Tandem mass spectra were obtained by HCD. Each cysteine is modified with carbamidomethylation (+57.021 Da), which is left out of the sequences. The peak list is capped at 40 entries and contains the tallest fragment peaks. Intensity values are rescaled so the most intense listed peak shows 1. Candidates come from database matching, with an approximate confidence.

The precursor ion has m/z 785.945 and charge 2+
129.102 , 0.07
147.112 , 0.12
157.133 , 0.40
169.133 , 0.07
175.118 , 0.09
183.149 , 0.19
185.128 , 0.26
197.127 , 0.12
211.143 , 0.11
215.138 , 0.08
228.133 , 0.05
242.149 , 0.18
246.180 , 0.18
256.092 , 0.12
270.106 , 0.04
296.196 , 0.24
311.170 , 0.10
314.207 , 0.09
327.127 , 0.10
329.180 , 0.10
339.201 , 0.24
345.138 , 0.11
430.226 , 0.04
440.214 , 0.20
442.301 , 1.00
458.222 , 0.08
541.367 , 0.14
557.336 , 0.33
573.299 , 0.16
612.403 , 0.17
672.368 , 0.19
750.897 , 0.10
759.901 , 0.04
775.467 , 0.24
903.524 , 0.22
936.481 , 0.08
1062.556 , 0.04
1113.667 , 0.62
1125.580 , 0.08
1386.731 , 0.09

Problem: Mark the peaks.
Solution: 147.112 y1 +K, 246.180 y2 +V, 442.301 y4 +PV, 541.367 y5 +V, 612.403 y6 +A, 775.467 y7 +Y, 903.524 y8 +Q, 1113.667 y10 +PI, 557.336 y10^2+, 185.128 b2 +AL, 242.149 b3 +G, 329.180 b4 +S, 458.222 b5 +E, 129.102 y1-H2O, 311.170 b4-H2O, 440.214 b5-H2O, 157.133 a2, 430.226 a5, 169.133 internal-VP-CO, 183.149 internal-PI-CO, 197.127 internal-VP, 211.143 internal-PI, 296.196 internal-VPV, 339.201 internal-PIQ, 573.299 internal-PIQYA, 672.368 internal-PIQYAV

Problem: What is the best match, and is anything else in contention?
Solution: ALGSEPIQYAVPVVK (prob. 99%)